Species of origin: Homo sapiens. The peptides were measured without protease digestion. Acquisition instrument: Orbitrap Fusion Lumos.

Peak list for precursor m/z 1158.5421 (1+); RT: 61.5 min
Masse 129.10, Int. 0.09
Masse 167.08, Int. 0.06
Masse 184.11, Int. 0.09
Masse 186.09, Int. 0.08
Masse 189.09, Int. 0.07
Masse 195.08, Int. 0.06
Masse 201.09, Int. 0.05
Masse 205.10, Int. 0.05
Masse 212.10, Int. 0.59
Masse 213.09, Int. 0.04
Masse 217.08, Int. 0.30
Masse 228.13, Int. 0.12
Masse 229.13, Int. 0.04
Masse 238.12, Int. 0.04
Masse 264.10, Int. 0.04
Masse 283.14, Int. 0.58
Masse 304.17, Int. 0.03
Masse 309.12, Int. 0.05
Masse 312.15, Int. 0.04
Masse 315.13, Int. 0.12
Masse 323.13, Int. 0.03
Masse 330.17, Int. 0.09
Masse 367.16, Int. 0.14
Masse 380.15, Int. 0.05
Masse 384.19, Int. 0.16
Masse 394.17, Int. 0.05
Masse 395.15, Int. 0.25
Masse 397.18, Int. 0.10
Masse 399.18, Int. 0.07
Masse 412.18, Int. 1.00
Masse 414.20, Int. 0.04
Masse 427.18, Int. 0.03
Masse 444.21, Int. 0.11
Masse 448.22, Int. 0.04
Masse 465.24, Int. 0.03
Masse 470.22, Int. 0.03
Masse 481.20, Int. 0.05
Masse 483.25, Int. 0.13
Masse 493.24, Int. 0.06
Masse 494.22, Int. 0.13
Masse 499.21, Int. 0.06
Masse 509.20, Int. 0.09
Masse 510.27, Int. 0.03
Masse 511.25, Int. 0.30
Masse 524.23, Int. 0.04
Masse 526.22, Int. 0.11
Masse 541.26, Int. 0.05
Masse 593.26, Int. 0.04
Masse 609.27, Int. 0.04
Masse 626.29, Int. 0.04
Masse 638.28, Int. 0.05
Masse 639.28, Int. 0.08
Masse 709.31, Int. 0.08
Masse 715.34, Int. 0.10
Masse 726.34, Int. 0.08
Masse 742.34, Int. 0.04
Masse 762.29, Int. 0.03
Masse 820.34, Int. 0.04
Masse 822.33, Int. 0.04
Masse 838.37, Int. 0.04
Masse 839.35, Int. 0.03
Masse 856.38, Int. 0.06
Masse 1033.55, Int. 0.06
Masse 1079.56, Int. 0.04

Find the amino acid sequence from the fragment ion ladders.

The precursor's neutral mass is 1157.535 Da, given m/z 1158.5421 and charge 1+.

y series read C-terminus first; origin at water plus a proton (19.018):
y1 205.10: +186.08 = W
y2 304.17: +99.07 = V
y? 715.34: +411.17 = a gap of unknown composition
Interval from the last y ion to the full peptide (MH+): 443.20 = a gap of unknown composition

For the b series, read from the N-terminus and start from a proton (1.007):
b2 217.08: +216.07 = a gap that fits D + T, or E + S (order open)
b3 330.17: +113.09 = L/I
b4 444.21: +114.04 = N
b5 541.26: +97.05 = P
b7 726.34: +185.08 = a gap that fits A + N, or G + Q (order open)
Between the last b ion and the whole peptide (MH+ - H2O): 414.19 = a gap of unknown composition

b 726.34 plus y 304.17 differs from the neutral mass plus two protons by 129.04 = E

Result: [216.07 Da]LNP[185.08 Da]EVW, incomplete where a mass is shown. Any L could be I.

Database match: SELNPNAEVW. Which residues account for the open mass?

SE accounts for the 216.07 gap (calc. 216.075).
NA accounts for the 185.08 gap (calc. 185.080).
The peptide's calculated mass is 1157.535 Da.

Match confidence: 99%
Matched peaks: a2 = 189.09; y1 = 205.10; b2 = 217.08; y2 = 304.17; b3 = 330.17; b4 = 444.21; b5-NH3 = 524.23; b5 = 541.26; b6-NH3 = 638.28; b7-NH3 = 709.31; y6 = 715.34; b7 = 726.34